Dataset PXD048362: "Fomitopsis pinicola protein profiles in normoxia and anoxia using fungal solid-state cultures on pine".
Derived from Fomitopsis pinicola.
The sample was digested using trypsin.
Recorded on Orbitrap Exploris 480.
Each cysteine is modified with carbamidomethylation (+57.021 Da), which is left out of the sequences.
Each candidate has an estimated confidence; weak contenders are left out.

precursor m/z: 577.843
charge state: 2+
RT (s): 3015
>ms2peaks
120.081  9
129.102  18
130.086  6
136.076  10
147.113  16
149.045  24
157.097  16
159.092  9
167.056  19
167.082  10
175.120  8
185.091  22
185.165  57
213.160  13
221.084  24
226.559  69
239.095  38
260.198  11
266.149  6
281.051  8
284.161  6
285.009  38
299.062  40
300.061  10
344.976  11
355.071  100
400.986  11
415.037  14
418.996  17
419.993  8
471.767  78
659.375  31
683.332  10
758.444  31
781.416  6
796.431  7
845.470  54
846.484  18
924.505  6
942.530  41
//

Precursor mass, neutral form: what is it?
1153.671 Da, where the mass equals 2 times (m/z − 1.00728).

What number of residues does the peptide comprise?
11 residues in total.

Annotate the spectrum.
y1 +K at 147.113; y2 +L at 260.198; y6 at 659.375; y7 +V at 758.444; y8 +S at 845.470; y9 +P at 942.530; y9^2 at 471.767; b2 +VL at 213.160; y1-18 at 129.102; y1-17 at 130.086; a2 at 185.165; internal-PSV-18 at 266.149; internal-PSV at 284.161

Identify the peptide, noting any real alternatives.
VLPSVGNEVLK - 99%

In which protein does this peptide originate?
Prohibitin (FOMPIDRAFT_1021898, S8EGB5, Fomitopsis schrenkii), residues 115 to 125.

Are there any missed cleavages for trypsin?
It has none.

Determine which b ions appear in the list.
b2.